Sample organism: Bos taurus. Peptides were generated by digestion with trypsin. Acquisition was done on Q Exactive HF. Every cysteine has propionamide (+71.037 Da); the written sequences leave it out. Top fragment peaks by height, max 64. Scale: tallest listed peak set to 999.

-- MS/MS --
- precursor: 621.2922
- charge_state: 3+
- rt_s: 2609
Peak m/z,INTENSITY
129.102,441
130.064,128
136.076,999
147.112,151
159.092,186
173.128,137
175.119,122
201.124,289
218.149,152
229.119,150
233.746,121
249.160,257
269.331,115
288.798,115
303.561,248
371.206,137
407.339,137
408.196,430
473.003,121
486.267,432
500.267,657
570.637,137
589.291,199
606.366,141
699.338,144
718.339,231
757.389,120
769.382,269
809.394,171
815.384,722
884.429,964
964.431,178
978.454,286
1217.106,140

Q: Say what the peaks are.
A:
| m/z | ion |
|---|---|
| 147.112 | y1 +K |
| 218.149 | y2 +A |
| 589.291 | y5 +NQE |
| 718.339 | y6 +E |
| 815.384 | y7 +P |
| 408.196 | y7++ |
| 978.454 | y8 +Y |
| 486.267 | b4 |
| 884.429 | b7 +PWD |
| 129.102 | y1-H2O |
| 201.124 | y2-NH3 |
| 136.076 | imm. Y |
| 159.092 | imm. W |

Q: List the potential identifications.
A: IRTDPWDYPENQEAK
Estimated confidence: very likely, 90%

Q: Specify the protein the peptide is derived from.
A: Small ribosomal subunit protein mS34 (MRPS34, P82929), residues 196 to 210.

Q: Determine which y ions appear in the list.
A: y1, y2, y5, y6, y7 and y8.